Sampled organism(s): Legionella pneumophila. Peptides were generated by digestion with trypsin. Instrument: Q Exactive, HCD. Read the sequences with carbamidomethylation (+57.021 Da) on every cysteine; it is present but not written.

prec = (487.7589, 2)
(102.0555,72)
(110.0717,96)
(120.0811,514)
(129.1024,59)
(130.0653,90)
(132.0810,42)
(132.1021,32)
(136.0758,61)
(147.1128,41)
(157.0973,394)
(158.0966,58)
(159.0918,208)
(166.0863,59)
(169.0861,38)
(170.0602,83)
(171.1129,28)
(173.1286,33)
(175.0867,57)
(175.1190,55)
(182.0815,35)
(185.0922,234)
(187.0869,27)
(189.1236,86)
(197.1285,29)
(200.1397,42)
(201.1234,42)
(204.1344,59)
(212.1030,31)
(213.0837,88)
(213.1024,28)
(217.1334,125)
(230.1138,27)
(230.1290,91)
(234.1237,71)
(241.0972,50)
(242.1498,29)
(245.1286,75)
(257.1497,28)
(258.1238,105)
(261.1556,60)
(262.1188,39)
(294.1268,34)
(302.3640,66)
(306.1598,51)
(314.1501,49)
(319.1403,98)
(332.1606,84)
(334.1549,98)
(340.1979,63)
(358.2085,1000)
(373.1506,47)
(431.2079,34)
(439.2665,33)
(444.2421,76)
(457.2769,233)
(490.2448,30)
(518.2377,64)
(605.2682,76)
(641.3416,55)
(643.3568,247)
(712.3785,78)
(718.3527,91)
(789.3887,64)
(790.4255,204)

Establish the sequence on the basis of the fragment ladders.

For precursor m/z 487.7589 and charge 2+: neutral mass 973.503 Da.

y series from the C-terminal end, starting value H2O + H+ (19.018):
y1 147.1128: +128.0950 = K
y2 204.1344: +57.0216 = G
y3 261.1556: +57.0212 = G
y4 358.2085: +97.0529 = P
y5 457.2769: +99.0684 = V
y6 643.3568: +186.0799 = W
y7 790.4255: +147.0687 = F
Mass difference, last y ion to MH+: 184.09 = a gap that may be P + S (this step gives no order)

Starting from a proton (1.007), the b series reads from the N-terminus:
b2 185.0922: +184.0849 = a gap that may be P + S (this step gives no order)
b3 332.1606: +147.0684 = F
b4 518.2377: +186.0771 = W

The steps fix {184.0849}FWVPGGK, where a mass stands for residues that they leave open.

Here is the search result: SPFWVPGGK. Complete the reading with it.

SP accounts for the 184.0849 gap (calc. 184.085).
Peptide mass: 973.502 Da (calculated).

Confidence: 99%
Fragment assignments: 147.11 = y1 +K | 204.13 = y2 +G | 261.16 = y3 +G | 358.21 = y4 +P | 457.28 = y5 +V | 643.36 = y6 +W | 790.43 = y7 +F | 444.24 = y8++ +P | 185.09 = b2 +SP | 332.16 = b3 +F | 518.24 = b4 +W | 129.10 = y1-H2O | 340.20 = y4-H2O | 314.15 = b3-H2O | 157.10 = a2 | 490.24 = a4 | 197.13 = internal VP | 212.10 = internal PGG | 217.13 = internal PF-CO | 245.13 = internal PF | 306.16 = internal FW-CO | 334.15 = internal FW | 431.21 = internal PFW | 120.08 = immonium F | 159.09 = immonium W